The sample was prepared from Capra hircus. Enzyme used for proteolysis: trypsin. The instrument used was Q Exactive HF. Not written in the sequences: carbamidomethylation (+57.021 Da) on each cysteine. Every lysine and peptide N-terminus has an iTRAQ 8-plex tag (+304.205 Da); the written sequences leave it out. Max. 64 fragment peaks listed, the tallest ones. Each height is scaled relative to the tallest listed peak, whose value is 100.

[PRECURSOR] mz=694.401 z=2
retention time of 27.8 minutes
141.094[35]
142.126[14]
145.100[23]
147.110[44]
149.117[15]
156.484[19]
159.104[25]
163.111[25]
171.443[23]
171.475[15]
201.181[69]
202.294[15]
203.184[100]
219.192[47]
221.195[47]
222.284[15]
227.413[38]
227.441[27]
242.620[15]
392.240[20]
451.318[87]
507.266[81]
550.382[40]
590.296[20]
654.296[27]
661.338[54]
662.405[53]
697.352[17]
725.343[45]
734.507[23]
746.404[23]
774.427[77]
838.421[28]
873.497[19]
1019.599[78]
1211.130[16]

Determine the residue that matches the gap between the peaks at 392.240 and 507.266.
The gap comes to 115.026. The residue that fits is aspartate (D), residue mass 115.027.

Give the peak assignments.
392.240	b(1)
451.318	y(1)
507.266	b(2)
550.382	y(2)
654.296	b(3)
661.338	b(4)-CH4SO
662.405	precursor-CH4SO(2+)
725.343	b(4)
734.507	y(4)
774.427	b(5)-CH4SO
838.421	b(5)

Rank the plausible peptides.
#1 SDM[Oxidation]ALVK: 99%

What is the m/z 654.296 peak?
The peak at m/z 654.296 comes from b(3), that is, the first 3 residues (SDM), charge 1+.

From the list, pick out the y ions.
y1, y2 and y4.

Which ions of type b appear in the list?
b1, b2, b3, b4 and b5.